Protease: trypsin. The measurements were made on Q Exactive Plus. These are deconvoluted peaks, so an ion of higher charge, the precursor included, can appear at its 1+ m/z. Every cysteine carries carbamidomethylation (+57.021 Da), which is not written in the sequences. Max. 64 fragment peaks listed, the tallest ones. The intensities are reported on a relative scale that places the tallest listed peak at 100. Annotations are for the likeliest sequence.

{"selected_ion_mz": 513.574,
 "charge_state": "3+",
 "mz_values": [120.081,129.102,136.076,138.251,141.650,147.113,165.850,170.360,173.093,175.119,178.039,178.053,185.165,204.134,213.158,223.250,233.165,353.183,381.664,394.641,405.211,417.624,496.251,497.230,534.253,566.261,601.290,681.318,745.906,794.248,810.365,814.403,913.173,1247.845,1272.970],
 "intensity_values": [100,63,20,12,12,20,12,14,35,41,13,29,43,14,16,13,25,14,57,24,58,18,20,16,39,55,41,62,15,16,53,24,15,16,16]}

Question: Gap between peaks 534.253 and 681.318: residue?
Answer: Delta = 147.065; match: phenylalanine (F) (residue mass 147.068).

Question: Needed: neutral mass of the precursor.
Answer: 1537.700 Da, where the mass equals 3 times (m/z − 1.00728).

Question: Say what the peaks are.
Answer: 120.08 is Imm-F, 681.32 is y5, 405.21 is y3, 810.37 is y6, 175.12 is y1, 534.25 is y4, 173.09 is b2

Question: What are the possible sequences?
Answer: ATDKNQAEFETER (prob. 99%)